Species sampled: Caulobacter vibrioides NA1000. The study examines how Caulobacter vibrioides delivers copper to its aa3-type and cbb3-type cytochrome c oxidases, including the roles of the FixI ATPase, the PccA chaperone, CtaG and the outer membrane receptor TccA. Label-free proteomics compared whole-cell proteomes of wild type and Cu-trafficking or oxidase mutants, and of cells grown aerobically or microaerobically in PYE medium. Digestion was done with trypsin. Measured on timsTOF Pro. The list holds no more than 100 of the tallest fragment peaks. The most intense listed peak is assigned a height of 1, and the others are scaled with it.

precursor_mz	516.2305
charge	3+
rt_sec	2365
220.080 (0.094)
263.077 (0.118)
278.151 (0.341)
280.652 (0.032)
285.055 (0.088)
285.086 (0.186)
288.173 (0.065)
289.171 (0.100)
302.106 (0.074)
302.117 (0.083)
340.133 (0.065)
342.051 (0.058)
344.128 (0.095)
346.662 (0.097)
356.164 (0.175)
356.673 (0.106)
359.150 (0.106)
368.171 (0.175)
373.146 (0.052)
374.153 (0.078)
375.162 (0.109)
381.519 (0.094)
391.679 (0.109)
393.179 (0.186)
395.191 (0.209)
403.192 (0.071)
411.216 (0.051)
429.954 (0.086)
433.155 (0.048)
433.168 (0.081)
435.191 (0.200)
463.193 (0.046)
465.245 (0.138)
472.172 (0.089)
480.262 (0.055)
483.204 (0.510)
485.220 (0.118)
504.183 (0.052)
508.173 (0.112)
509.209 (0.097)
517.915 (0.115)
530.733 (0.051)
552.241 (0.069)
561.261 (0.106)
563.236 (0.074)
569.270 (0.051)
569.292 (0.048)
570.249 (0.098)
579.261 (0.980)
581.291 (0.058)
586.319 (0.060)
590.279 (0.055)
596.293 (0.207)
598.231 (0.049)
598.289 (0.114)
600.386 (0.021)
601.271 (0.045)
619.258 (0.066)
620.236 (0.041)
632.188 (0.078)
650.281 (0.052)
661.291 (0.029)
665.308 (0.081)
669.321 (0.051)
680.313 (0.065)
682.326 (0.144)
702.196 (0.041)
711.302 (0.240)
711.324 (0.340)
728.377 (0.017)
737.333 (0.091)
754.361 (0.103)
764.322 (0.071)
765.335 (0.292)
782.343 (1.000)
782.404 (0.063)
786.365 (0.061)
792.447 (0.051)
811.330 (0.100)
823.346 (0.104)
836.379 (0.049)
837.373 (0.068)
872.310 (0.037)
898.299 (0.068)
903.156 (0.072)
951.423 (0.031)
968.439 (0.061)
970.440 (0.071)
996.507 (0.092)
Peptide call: MVHDLDAWWDMK
Conf.: 99%
Mods: none | Theoretical neutral mass: 1545.6745 Da | Taxon: Caulobacter vibrioides
Marked peaks:
278.151 y2
393.179 y3
579.261 y4
765.335 y5
836.379 y6
368.171 b3
483.204 b4
596.293 b5
711.302 b6
356.164 b6^2
782.343 b7
391.679 b7^2
968.439 b8
650.281 y10-17^2
754.361 a7
433.155 int WDM
465.245 int VHDL